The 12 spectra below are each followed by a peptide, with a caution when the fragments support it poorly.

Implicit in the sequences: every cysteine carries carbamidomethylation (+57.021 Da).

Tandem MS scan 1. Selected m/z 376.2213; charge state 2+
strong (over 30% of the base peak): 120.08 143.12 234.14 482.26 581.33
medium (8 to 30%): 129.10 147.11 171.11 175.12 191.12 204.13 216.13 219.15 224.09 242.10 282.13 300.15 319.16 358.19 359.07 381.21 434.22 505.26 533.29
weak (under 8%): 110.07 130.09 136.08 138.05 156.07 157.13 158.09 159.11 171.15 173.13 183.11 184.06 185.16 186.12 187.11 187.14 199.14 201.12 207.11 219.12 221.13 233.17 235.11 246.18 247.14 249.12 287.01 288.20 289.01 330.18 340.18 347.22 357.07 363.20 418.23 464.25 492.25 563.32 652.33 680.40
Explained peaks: 120.08: Imm-F | 129.10: y1-H2O | 130.09: y1-NH3 | 143.12: a2 | 147.11: y1 | 171.11: b2 | 171.15: int(VV-CO) | 173.13: int(VT-CO) | 183.11: int(VT-H2O) | 199.14: int(VV) | 201.12: int(VT) | 207.11: int(FS-CO) | 216.13: y2-H2O | 221.13: int(TF-CO) | 234.14: y2 | 235.11: int(FS) | 249.12: int(TF) | 363.20: y3-H2O | 381.21: y3 | 464.25: y4-H2O | 482.26: y4 | 563.32: y5-H2O | 581.33: y5 | 680.40: y6
Top candidate: AVVTFSK 0.95
Elemental formula: C35H58N8O10

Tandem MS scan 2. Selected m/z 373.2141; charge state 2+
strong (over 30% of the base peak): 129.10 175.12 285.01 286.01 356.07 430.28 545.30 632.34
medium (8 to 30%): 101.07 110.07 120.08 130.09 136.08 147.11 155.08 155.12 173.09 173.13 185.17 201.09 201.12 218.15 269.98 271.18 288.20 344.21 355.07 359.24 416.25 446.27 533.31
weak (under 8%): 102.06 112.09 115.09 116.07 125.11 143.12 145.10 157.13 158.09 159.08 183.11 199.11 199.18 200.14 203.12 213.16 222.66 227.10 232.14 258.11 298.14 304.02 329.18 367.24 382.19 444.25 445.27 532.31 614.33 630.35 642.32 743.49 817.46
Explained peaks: 112.09: Imm-R-NH3 | 158.09: y1-NH3 | 173.13: a2 | 175.12: y1 | 183.11: b2-H2O | 201.12: b2 | 258.11: int(DAA) | 271.18: y2-NH3 | 288.20: y2 | 298.14: b3-H2O | 359.24: y3 | 430.28: y4 | 545.30: y5 | 614.33: y6-H2O | 632.34: y6
Top candidate: LSDAALR 0.98
Elemental formula: C31H56N10O11
Species: Trypanosoma brucei

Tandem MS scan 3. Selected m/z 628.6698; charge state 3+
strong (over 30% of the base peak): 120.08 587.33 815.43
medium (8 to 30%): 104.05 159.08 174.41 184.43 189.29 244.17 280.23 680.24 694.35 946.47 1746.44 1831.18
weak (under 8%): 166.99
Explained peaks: 104.05: Imm-M | 587.33: y6 | 694.35: b7-H2O | 815.43: y8 | 946.47: y9
Top candidate: VQEGLGQLLMDLGAGVQR 0.60

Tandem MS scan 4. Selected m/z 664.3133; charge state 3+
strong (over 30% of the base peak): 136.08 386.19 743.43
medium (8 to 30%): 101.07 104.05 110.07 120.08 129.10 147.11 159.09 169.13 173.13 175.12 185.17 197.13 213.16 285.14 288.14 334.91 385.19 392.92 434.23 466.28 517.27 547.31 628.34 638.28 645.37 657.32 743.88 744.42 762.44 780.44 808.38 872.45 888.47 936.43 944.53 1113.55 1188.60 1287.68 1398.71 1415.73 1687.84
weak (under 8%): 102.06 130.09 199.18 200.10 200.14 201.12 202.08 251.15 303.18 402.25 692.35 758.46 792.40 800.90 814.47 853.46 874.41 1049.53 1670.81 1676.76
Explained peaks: nothing assigned
Top candidate: unknown

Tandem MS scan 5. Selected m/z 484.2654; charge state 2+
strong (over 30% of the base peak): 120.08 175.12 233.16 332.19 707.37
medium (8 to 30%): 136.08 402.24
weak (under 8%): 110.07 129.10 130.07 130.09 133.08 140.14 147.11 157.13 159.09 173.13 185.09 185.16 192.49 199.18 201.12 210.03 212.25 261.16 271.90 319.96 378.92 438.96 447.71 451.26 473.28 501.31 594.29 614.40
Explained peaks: nothing assigned
Top candidate: unassigned

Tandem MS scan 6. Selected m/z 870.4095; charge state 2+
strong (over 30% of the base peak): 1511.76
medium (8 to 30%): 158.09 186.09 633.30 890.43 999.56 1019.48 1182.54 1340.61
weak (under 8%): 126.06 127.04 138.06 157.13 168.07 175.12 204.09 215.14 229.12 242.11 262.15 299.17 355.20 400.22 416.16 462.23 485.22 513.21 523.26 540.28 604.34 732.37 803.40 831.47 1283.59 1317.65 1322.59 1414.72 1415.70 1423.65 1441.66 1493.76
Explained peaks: nothing assigned
Top candidate: not identified

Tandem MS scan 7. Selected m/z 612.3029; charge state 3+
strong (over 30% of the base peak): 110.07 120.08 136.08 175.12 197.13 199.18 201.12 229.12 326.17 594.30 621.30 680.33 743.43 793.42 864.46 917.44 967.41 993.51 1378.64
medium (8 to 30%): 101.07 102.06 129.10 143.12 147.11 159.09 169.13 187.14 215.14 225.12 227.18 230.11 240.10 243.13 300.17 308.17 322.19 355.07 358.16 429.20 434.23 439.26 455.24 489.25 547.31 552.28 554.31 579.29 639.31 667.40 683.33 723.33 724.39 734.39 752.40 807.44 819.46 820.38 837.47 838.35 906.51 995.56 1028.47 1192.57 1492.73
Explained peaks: nothing assigned
Top candidate: no reliable match

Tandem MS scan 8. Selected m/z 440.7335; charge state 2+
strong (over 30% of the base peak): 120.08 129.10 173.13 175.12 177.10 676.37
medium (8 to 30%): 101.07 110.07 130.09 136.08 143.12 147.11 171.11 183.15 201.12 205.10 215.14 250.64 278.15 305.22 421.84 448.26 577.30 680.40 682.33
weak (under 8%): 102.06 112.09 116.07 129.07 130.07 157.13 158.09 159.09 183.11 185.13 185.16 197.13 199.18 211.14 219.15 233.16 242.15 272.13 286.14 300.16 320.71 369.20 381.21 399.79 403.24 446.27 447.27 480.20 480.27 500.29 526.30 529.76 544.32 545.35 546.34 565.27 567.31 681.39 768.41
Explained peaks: 102.06: Imm-E | 120.08: Imm-F | 129.10: y1-H2O | 130.09: y1-NH3 | 143.12: int(GL-CO) | 147.11: y1 | 171.11: int(GL) | 177.10: a2 | 205.10: b2 | 278.15: y2 | 286.14: int(VEG) | 300.16: int(EGL) | 448.26: y4 | 577.30: y5 | 676.37: y6
Top candidate: GFVEGLMK 0.80

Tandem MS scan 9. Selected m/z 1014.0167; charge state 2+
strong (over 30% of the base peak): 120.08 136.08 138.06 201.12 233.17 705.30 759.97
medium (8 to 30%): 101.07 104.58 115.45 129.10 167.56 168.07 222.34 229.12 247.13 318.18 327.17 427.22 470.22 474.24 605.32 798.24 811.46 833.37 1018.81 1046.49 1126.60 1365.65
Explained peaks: nothing assigned
Top candidate: unidentified

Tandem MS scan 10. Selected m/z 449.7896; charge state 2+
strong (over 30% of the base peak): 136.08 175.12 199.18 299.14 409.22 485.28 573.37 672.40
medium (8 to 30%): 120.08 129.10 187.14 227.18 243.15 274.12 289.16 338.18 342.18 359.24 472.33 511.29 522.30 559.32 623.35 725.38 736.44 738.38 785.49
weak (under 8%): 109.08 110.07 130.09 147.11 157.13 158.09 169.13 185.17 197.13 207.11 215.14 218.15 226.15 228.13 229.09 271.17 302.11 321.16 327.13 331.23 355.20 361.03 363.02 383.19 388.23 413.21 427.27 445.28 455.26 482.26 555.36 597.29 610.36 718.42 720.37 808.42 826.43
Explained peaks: 129.10: y1-H2O | 130.09: y1-NH3 | 147.11: y1 | 199.18: a2 | 218.15: y2 | 227.18: b2 | 331.23: y3 | 427.27: y4-H2O | 445.28: y4 | 559.32: y5 | 672.40: y6 | 785.49: y7
Top candidate: LLLNNLAK 0.98
Elemental formula: C41H75N11O11
Species: Trypanosoma brucei

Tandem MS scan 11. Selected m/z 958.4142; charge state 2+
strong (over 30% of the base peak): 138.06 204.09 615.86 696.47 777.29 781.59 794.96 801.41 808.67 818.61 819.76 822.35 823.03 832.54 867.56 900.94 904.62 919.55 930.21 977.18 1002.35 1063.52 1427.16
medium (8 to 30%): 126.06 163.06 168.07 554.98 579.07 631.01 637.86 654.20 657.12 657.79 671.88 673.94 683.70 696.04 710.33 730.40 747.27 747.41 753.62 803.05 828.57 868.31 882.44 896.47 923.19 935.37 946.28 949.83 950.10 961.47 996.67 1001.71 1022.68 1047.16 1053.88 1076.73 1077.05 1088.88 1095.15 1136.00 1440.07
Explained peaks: 710.33: y6
Top candidate: GESDPSHAPADAAM(ox)GSMLR 0.30 / GESDPSHAPADAAMGSM(ox)LR 0.30

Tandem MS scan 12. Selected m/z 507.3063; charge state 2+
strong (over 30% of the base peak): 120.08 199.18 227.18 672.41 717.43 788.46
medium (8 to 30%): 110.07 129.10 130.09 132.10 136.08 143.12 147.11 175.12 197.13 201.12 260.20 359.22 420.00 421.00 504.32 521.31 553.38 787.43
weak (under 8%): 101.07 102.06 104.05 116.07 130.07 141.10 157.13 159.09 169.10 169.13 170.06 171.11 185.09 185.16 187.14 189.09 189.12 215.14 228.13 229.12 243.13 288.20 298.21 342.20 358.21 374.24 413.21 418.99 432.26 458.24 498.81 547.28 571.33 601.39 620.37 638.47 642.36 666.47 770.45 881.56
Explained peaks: 120.08: Imm-F | 129.10: y1-H2O | 130.09: y1-NH3 | 141.10: int(PA-CO) | 147.11: y1 | 169.10: int(PA) | 199.18: a2 | 201.12: int(ID-CO) | 227.18: b2 | 229.12: int(ID) | 260.20: y2 | 342.20: b3 | 358.21: int(PFL) | 504.32: y4 | 672.41: y6 | 787.43: y7
Top candidate: LIDPAPFLK 0.65

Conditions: The sample was prepared from Trypanosoma brucei. The enzyme used for digestion was trypsin. The instrument was Q Exactive. Fragment peaks have been charge-reduced to 1+ wherever their charge could be determined.